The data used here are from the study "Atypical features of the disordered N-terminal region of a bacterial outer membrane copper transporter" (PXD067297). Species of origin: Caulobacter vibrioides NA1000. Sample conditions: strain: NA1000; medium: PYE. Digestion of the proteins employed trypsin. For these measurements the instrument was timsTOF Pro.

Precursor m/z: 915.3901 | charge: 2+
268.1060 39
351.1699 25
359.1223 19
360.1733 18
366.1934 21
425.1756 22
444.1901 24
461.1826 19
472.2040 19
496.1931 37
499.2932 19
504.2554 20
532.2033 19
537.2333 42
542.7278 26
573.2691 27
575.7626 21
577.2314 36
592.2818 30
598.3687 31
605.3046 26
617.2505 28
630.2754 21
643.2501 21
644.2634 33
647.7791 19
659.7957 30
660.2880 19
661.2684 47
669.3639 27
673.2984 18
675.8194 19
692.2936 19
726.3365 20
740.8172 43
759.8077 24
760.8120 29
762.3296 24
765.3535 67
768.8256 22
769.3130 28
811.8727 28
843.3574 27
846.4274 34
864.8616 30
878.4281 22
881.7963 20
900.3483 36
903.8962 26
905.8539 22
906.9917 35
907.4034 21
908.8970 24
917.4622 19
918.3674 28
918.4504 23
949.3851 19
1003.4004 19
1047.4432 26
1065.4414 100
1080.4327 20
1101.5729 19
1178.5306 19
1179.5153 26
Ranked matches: {"ETTEAEQEFLDEGGFAG": "90%"}
Elemental formula: C78H112N18O33
Calculated mass: 1828.7639 Da
Matched intensity: 26%
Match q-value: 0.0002
Source protein: DUF924 domain-containing protein (CCNA_02206, A0A0H3CA39)
Organism: Caulobacter vibrioides
Peak assignments: {"y4": 351.1699, "internal-DEGG": 359.1223, "b4": 461.1826, "y6": 537.2333, "b6-18": 643.2501, "b6": 661.2684, "y8": 765.3535, "b8-18": 900.3483, "b8": 918.3674, "b9-18": 1047.4432, "b9": 1065.4414, "b10": 1178.5306}